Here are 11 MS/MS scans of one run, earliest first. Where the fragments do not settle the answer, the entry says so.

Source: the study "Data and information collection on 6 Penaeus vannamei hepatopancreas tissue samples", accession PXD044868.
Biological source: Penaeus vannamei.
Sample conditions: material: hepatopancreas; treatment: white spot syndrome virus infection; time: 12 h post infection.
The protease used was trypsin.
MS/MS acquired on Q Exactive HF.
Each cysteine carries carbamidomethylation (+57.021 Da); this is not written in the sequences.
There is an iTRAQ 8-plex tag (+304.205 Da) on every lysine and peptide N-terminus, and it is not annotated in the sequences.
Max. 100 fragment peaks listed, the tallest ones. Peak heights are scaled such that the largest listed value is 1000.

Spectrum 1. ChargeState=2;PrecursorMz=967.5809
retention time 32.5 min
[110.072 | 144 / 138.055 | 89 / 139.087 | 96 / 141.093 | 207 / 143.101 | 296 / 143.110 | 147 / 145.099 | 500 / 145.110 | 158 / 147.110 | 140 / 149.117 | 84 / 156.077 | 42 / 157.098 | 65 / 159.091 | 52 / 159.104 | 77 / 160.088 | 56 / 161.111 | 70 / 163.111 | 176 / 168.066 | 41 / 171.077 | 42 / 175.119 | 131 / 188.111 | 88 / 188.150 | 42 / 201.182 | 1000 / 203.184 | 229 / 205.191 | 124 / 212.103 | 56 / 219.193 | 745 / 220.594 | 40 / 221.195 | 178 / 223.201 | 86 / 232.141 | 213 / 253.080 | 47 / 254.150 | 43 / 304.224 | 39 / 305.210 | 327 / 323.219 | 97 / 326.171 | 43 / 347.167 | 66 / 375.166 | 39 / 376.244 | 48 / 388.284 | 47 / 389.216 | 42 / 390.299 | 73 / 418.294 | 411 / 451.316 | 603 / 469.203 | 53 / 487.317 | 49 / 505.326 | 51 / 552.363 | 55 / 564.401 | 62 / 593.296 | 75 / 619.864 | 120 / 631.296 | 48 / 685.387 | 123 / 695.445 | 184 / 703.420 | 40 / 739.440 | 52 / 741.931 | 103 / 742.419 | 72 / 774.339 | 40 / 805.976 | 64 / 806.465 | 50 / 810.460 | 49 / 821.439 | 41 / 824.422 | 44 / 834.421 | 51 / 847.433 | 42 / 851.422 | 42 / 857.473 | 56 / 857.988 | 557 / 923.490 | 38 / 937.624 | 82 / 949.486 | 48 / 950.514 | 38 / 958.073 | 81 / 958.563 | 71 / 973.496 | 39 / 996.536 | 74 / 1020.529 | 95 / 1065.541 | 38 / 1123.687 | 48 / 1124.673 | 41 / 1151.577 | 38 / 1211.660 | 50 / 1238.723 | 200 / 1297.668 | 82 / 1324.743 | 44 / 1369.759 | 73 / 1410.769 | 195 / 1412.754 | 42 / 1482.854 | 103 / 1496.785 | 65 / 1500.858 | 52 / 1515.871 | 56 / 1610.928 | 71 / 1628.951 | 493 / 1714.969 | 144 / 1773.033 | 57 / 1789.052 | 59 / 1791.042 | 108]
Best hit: LSKGEDMIK at M+1
ID confidence: 0.99
Calculated monoisotopic mass: 1932.1482 Da
Share of listed intensity explained: 22%
Assignments:
* 451.316 = y1
* 418.294 = b1
* 1238.723 = b6
* 695.445 = y3
* 685.387 = b7++
* 619.864 = b6++
* 741.931 = b8++
* 1482.854 = b8
* 937.624 = b3
* 958.073 = prec-H2O++
* 996.536 = y6
* 390.299 = a1
* 1369.759 = b7
* 958.563 = prec-NH3++
* 564.401 = y2
* 1515.871 = y8
* 505.326 = b2
* 487.317 = b2-H2O
* 810.460 = y4
* 1123.687 = b5

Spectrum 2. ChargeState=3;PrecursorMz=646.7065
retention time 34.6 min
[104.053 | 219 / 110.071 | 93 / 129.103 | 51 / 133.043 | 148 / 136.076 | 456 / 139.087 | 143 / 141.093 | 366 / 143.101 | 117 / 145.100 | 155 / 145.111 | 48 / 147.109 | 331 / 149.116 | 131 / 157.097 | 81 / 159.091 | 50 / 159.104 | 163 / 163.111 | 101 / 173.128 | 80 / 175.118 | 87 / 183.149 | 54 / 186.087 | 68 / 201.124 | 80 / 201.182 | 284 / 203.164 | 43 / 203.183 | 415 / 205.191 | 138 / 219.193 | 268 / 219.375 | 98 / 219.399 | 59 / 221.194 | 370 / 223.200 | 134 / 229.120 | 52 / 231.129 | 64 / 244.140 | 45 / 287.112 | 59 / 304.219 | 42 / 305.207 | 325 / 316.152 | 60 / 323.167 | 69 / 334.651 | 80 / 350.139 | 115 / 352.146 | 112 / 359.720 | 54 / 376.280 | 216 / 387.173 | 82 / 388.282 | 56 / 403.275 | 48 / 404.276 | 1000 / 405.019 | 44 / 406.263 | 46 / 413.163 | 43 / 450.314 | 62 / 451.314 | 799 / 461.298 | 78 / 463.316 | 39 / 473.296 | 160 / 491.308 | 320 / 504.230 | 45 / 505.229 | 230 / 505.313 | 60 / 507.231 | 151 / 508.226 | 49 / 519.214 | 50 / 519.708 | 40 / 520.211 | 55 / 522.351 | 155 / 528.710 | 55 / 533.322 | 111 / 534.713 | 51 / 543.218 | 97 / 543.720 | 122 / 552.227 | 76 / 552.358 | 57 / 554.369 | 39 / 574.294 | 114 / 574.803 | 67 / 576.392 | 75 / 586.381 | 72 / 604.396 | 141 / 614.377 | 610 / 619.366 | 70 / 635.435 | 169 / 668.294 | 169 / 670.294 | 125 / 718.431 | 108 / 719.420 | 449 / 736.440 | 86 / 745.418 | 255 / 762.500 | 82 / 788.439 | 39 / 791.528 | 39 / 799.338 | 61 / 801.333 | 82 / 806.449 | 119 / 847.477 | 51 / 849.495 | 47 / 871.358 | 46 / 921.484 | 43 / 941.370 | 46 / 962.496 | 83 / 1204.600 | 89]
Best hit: TVNVEDNAGVLAK
ID confidence: 0.90
Calculated monoisotopic mass: 1937.1043 Da
Error: -3.4 ppm
Share of listed intensity explained: 12%
Cleavage: one end was not made by the enzyme
Assignments:
* 451.314 = y1
* 635.435 = y3
* 522.351 = y2
* 718.431 = b4
* 1204.600 = b9
* 962.496 = b6
* 619.366 = b3
* 847.477 = b5
* 406.263 = b1
* 791.528 = y5

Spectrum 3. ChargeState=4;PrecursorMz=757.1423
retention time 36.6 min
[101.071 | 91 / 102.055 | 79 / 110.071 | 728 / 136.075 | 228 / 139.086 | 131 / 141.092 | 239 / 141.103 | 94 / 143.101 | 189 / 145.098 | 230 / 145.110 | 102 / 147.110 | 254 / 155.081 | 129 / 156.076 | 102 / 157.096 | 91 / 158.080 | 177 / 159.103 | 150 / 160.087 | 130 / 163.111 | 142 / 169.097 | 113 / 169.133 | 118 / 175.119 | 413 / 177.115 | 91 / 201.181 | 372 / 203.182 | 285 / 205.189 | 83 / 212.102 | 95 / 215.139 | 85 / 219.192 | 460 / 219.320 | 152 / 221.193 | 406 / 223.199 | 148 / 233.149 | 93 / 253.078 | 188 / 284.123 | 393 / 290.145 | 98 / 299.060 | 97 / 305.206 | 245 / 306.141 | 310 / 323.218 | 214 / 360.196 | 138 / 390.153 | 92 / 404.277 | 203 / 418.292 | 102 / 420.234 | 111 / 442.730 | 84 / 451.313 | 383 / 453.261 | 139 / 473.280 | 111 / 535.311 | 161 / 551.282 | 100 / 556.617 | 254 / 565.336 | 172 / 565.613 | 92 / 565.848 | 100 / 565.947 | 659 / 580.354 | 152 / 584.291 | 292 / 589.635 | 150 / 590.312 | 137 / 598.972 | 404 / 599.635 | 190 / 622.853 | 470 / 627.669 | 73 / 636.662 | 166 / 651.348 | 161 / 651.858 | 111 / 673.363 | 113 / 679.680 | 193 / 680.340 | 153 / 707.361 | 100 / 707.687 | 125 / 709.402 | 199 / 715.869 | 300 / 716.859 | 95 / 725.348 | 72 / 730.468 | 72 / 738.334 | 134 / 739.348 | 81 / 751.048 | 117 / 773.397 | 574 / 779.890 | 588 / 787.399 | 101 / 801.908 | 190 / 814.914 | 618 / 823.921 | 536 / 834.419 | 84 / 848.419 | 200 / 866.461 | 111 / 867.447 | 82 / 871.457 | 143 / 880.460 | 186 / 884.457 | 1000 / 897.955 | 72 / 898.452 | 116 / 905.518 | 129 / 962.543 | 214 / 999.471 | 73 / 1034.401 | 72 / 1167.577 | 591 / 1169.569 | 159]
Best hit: KSFSAN[Deamidated]GEDTIVPADPNAEIGQR
ID confidence: 0.98
Calculated monoisotopic mass: 3024.5614 Da
Error: -7.0 ppm
Share of listed intensity explained: 33%
Assignments:
* 884.457 = y8
* 814.914 = b10-H2O++
* 1167.577 = y11
* 773.397 = b9++
* 823.921 = b10++
* 622.853 = b6++
* 175.119 = y1
* 284.123 = int(PAD)
* 306.141 = int(FSA)
* 584.291 = y11++
* 880.460 = b11++
* 565.336 = b5++
* 871.457 = b11-H2O++
* 360.196 = y3
* 673.363 = y6
* 866.461 = y8-H2O
* 473.280 = y4
* 787.399 = y7
* 707.361 = b8-NH3++
* 101.071 = immonium Q
* 442.730 = y8++
* 867.447 = y8-NH3
* 102.055 = immonium E
* 999.471 = y9

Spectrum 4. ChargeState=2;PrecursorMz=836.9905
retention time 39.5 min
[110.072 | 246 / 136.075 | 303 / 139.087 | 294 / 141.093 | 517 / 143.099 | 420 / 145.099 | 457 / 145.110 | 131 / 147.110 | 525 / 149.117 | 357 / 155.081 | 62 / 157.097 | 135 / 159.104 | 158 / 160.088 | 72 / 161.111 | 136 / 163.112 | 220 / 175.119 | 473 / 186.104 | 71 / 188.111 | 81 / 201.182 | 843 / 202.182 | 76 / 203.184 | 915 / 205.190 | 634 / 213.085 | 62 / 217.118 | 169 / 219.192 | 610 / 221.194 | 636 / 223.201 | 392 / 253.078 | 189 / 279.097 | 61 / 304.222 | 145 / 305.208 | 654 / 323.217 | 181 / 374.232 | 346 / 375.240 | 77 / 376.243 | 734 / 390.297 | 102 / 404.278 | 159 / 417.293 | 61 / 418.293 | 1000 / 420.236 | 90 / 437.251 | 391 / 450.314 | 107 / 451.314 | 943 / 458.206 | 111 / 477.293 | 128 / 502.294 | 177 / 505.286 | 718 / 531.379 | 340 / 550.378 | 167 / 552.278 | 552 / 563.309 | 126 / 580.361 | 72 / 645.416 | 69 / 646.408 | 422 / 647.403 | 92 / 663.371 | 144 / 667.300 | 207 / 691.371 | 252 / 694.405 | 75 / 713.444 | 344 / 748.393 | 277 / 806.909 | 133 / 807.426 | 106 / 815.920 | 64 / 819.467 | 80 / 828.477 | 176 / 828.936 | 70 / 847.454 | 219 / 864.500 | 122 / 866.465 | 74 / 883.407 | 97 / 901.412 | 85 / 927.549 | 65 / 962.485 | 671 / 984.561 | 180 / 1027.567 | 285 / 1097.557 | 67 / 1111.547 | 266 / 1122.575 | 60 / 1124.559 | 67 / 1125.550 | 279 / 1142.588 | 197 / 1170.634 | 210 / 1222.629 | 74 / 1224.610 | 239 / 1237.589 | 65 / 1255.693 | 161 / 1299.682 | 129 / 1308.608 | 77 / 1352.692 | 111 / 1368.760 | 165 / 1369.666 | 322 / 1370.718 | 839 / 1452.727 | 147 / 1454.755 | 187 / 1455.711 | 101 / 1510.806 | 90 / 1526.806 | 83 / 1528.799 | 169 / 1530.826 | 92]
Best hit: LIN[Deamidated]YGLNEK
ID confidence: 0.99
Calculated monoisotopic mass: 1671.9657 Da
Error: +0.4 ppm
Share of listed intensity explained: 20%
Assignments:
* 418.293 = b1
* 451.314 = y1
* 505.286 = y6-H2O++
* 646.408 = b3
* 531.379 = b2
* 136.075 = immonium Y
* 1027.567 = y6
* 1142.588 = y7
* 828.477 = prec-NH3++
* 1255.693 = y8
* 864.500 = y5
* 390.297 = a1
* 694.405 = y3
* 580.361 = y2

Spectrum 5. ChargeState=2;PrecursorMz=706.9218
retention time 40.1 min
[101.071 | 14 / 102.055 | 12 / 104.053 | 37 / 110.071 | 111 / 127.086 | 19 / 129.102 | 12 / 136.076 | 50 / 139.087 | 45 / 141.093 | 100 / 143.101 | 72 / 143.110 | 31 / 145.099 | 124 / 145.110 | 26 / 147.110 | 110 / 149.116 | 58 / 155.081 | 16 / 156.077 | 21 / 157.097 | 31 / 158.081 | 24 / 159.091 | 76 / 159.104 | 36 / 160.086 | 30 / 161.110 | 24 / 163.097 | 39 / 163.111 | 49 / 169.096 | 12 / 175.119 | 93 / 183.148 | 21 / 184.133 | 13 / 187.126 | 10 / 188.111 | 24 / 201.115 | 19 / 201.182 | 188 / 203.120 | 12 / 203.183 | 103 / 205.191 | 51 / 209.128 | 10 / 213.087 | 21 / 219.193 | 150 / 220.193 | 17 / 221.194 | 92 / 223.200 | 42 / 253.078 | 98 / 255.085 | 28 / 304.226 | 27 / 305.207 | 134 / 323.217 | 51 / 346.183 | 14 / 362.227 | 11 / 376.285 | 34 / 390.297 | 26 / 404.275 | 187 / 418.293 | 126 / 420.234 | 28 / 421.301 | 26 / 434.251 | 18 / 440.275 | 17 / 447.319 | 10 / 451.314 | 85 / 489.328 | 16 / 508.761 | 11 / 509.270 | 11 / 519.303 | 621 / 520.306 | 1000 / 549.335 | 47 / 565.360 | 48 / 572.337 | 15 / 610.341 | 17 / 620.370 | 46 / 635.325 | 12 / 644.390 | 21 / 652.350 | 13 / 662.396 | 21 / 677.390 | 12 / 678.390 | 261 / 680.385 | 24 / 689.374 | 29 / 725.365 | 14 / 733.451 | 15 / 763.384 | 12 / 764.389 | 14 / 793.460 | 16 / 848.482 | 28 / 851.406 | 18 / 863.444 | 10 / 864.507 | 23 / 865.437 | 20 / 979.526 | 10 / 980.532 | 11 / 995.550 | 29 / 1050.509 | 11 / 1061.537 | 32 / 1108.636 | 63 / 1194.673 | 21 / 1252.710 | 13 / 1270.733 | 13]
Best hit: LMALDNK
ID confidence: 0.75
Assignments:
* 418.293 = b1
* 451.314 = y1
* 565.360 = y2
* 549.335 = b2
* 620.370 = b3
* 104.053 = immonium M
* 995.550 = y6
* 848.482 = b5
* 390.297 = a1
* 680.385 = y3
* 864.507 = y5
* 793.460 = y4
* 733.451 = b4

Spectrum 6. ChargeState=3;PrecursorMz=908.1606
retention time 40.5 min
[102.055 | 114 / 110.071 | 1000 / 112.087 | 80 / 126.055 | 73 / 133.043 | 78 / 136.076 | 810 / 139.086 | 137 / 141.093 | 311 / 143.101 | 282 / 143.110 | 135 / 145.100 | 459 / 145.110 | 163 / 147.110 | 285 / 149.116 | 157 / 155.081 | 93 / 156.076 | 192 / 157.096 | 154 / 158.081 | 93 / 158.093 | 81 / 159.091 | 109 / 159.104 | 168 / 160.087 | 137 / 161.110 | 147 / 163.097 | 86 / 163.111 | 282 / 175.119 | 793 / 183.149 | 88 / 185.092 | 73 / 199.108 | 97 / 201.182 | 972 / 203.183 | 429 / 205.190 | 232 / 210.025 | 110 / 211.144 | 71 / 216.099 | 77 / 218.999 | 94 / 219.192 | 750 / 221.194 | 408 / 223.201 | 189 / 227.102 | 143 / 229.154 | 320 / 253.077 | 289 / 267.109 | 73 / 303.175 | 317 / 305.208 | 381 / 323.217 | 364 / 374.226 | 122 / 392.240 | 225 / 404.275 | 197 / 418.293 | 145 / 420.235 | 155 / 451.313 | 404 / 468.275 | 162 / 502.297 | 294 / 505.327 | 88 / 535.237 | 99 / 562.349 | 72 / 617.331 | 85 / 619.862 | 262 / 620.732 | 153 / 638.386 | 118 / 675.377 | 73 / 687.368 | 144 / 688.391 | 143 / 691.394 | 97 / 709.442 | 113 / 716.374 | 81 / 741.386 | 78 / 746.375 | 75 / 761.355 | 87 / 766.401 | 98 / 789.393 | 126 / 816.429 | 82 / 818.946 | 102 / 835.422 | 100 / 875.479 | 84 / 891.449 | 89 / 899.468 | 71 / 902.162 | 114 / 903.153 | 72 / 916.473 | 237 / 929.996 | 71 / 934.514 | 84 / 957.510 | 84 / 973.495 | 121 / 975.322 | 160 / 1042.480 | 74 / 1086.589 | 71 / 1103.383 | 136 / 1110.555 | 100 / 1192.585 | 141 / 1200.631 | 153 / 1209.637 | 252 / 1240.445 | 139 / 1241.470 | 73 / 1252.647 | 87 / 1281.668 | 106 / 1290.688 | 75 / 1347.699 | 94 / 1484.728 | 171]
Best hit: SIGEKDHFNINLEDEVVR
ID confidence: 0.99
Calculated monoisotopic mass: 2721.4547 Da
Error: +1.9 ppm
Share of listed intensity explained: 23%
Cleavage: one end was not made by the enzyme
Assignments:
* 110.071 = immonium H
* 175.119 = y1
* 502.297 = y4
* 619.862 = b6++
* 392.240 = b1
* 1484.728 = y12
* 1200.631 = y10
* 688.391 = b7++
* 973.495 = y8
* 902.162 = prec-H2O+++
* 102.055 = immonium E
* 818.946 = b9++
* 691.394 = b4
* 1347.699 = y11
* 505.327 = b2
* 617.331 = y5
* 875.479 = b10++
* 158.093 = y1-NH3
* 112.087 = immonium R-NH3
* 746.375 = y6
* 562.349 = b3
* 1086.589 = y9

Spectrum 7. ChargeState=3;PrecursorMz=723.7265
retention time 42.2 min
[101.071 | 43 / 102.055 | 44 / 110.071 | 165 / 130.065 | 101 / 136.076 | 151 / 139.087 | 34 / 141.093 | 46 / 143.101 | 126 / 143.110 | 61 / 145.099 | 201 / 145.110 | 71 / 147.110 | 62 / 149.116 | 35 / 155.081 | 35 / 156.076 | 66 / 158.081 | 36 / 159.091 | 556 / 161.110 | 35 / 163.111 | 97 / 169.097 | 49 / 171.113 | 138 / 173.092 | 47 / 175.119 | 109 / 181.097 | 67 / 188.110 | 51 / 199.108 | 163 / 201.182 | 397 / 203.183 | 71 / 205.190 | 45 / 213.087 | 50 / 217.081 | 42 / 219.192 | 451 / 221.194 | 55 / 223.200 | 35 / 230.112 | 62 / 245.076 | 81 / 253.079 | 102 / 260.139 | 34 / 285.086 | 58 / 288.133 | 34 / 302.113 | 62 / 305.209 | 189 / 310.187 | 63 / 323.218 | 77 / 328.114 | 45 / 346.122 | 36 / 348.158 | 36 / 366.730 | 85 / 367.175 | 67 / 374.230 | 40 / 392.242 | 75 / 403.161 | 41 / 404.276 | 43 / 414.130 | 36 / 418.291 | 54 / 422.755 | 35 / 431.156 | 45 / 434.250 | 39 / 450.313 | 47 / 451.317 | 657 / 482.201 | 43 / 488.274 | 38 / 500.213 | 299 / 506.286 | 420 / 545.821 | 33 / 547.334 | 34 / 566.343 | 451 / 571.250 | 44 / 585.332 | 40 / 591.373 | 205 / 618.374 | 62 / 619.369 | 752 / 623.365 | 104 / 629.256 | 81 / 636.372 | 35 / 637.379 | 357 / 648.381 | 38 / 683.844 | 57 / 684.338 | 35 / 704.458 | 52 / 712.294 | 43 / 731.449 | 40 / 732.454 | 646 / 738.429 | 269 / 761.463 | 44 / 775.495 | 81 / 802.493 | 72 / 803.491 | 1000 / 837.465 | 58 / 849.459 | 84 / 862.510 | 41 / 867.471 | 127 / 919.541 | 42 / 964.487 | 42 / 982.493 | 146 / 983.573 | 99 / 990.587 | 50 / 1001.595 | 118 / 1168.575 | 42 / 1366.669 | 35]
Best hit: SNILAPTWDETADK
ID confidence: 0.99
Calculated monoisotopic mass: 2168.1575 Da
Error: +0.1 ppm
Share of listed intensity explained: 65%
Cleavage: one end was not made by the enzyme
Assignments:
* 803.491 = b5
* 619.369 = b3
* 451.317 = y1
* 732.454 = b4
* 159.091 = immonium W
* 566.343 = y2
* 506.286 = b2
* 637.379 = y3
* 500.213 = int(PTWD)
* 738.429 = y4
* 591.373 = a3
* 305.209 = cleaved tag
* 199.108 = int(PT)
* 982.493 = y6
* 171.113 = int(PT-CO)
* 867.471 = y5
* 1001.595 = b7
* 983.573 = b7-H2O
* 849.459 = y5-H2O
* 629.256 = int(PTWDE)
* 775.495 = a5
* 245.076 = int(DE)
* 392.242 = b1
* 181.097 = int(PT-H2O)
* 310.187 = y3-H2O++
* 302.113 = int(WD)
* 683.844 = y9++
* 704.458 = a4
* 169.097 = int(AP)
* 173.092 = int(TA)
* 328.114 = int(DET-H2O)
* 431.156 = int(WDE)
* 102.055 = immonium E
* 964.487 = y6-H2O
* 217.081 = int(DE-CO)
* 1168.575 = y7
* 403.161 = int(TWD)
* 488.274 = b2-H2O
* 346.122 = int(DET)
* 1366.669 = y9
* 155.081 = int(TA-H2O)
* 260.139 = int(TW-CO)
* 288.133 = int(TW)

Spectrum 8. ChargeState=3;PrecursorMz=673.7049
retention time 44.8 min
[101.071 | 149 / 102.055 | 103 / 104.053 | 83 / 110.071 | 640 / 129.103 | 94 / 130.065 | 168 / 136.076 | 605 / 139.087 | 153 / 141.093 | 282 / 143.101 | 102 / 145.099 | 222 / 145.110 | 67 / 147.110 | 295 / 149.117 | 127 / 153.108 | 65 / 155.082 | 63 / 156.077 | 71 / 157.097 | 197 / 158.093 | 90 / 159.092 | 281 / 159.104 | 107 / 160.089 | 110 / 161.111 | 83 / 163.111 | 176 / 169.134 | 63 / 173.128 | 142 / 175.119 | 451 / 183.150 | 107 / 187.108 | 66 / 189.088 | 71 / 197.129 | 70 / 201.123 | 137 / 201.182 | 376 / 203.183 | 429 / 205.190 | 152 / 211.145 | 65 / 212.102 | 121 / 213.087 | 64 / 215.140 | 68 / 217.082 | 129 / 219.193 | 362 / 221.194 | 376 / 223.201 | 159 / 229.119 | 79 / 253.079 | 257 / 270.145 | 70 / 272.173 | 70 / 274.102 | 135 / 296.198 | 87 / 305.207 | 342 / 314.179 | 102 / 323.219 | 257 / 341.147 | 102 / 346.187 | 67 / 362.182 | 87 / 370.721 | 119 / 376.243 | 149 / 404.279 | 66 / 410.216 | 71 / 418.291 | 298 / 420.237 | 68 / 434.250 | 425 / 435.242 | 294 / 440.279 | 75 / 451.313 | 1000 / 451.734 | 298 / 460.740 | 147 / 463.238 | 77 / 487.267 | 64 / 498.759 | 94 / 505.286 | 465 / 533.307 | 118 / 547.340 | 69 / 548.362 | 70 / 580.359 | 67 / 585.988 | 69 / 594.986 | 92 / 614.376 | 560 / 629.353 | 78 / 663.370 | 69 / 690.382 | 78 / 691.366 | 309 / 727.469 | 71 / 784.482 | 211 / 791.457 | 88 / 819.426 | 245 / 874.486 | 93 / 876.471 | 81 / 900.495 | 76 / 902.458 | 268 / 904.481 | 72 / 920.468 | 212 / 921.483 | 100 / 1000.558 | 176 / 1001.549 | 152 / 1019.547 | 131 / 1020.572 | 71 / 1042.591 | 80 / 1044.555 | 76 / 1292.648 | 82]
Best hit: EAWQTVSEGLYK
ID confidence: 0.99
Calculated monoisotopic mass: 2018.0934 Da
Error: -0.3 ppm
Share of listed intensity explained: 33%
Cleavage: one end was not made by the enzyme
Assignments:
* 451.313 = y1
* 136.076 = immonium Y
* 614.376 = y2
* 505.286 = b2
* 434.250 = b1
* 691.366 = b3
* 159.092 = immonium W
* 902.458 = b5-H2O
* 819.426 = b4
* 920.468 = b5
* 784.482 = y4
* 1000.558 = y6
* 1001.549 = b6-H2O
* 101.071 = immonium Q
* 274.102 = int(SEG)
* 1019.547 = b6
* 102.055 = immonium E
* 1292.648 = b9
* 727.469 = y3
* 663.370 = a3

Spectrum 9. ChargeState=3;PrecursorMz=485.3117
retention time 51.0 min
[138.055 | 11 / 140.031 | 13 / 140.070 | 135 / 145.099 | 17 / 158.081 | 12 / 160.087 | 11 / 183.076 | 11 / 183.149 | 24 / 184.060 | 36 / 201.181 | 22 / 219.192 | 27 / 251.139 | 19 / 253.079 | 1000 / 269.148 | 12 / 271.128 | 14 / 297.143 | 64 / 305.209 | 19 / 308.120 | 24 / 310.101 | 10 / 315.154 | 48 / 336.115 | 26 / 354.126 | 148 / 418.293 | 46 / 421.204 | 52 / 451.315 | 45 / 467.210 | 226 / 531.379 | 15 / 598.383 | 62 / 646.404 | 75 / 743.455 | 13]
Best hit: ILDPIFK
ID confidence: 0.90
Calculated monoisotopic mass: 1452.9166 Da
Error: -2.3 ppm
Share of listed intensity explained: 12%
Cleavage: one end was not made by the enzyme
Assignments:
* 646.404 = b3
* 598.383 = y2
* 418.293 = b1
* 451.315 = y1
* 305.209 = cleaved tag
* 531.379 = b2
* 743.455 = b4

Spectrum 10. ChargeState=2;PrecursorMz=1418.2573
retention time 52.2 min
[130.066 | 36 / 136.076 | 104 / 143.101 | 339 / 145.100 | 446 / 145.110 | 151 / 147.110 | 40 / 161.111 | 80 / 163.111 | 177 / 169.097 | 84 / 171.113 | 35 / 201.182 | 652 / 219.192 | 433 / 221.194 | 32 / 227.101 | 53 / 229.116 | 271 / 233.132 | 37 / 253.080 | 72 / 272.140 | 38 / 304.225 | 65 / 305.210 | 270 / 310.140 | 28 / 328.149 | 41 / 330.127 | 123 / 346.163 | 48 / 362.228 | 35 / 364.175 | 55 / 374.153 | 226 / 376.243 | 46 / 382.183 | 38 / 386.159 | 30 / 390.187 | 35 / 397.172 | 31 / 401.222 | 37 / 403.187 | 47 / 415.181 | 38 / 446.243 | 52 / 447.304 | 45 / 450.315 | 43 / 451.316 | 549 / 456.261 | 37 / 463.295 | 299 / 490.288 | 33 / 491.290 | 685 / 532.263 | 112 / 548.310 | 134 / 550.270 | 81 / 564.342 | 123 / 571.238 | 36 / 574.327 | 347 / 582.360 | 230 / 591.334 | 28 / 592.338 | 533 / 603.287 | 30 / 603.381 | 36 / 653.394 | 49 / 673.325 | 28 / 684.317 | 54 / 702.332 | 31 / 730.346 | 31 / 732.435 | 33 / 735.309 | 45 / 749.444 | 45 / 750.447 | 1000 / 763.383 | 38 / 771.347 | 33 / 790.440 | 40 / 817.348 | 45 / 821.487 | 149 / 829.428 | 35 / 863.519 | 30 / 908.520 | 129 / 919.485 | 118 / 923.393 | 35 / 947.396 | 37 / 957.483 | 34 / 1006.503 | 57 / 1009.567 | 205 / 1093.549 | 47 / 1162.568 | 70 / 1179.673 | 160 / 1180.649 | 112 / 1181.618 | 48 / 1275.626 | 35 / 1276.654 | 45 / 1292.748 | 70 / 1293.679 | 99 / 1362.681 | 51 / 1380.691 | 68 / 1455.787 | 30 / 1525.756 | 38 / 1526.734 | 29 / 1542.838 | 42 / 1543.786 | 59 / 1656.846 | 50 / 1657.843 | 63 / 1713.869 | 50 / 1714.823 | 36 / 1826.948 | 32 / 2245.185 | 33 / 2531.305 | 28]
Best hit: unknown

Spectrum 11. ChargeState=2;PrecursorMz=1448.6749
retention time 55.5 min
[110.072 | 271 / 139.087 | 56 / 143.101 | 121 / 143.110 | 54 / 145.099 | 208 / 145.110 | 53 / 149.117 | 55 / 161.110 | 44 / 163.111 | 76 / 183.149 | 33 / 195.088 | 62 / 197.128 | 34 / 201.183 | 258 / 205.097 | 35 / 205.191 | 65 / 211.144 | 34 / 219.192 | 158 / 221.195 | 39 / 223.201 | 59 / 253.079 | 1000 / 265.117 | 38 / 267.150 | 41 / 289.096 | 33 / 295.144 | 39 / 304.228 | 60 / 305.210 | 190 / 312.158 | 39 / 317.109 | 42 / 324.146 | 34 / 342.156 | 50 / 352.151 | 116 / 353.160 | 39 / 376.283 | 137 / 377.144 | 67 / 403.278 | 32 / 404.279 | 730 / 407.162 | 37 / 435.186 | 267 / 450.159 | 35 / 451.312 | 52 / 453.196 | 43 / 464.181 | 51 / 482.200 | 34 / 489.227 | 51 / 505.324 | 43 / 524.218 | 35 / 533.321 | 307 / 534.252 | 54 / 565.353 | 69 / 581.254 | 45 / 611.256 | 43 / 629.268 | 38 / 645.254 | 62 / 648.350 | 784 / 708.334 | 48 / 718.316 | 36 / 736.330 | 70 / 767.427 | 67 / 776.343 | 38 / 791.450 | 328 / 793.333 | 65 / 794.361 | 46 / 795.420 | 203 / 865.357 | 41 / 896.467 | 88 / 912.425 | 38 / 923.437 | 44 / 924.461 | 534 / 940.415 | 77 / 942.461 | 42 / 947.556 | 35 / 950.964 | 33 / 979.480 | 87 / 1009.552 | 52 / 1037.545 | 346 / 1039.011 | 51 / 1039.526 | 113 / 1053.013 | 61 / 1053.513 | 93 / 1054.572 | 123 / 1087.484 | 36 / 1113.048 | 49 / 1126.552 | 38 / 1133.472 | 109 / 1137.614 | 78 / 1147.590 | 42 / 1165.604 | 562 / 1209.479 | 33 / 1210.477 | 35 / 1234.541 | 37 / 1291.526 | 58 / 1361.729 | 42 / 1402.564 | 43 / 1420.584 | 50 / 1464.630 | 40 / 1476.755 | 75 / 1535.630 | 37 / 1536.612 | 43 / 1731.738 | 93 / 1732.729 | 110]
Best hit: VEDFELQPVDEGTHGFFFGGDSY
ID confidence: 0.99
Calculated monoisotopic mass: 2895.3182 Da
Error: +5.9 ppm
Share of listed intensity explained: 53%
Cleavage: one end was not made by the enzyme
Assignments:
* 648.350 = b3
* 404.279 = b1
* 1165.604 = b7
* 924.461 = b5
* 1037.545 = b6
* 533.321 = b2
* 110.072 = immonium H
* 795.420 = b4
* 376.283 = a1
* 1732.729 = y16 isotope
* 1133.472 = y10
* 1053.513 = b16++ isotope
* 1731.738 = y16
* 896.467 = a5
* 979.480 = b15++
* 1137.614 = a7
* 1476.755 = b10
* 767.427 = a4
* 377.144 = int(FGGD)
* 195.088 = int(HG)
* 645.254 = y6
* 1053.013 = b16++
* 1291.526 = y12
* 1009.552 = a6
* 489.227 = int(HGFF)
* 1420.584 = y13
* 342.156 = int(HGF)
* 505.324 = a2
* 1402.564 = y13-H2O
* 1147.590 = b7-H2O
* 317.109 = int(GGDS)
* 1361.729 = b9
* 942.461 = b14-NH3++
* 267.150 = int(FF-CO)
* 295.144 = int(FF)
* 353.160 = int(GTHG)
* 312.158 = int(PVD)
* 1126.552 = b17++
* 1535.630 = y14
* 205.097 = int(GF)
* 197.128 = int(PV)
* 950.964 = b14++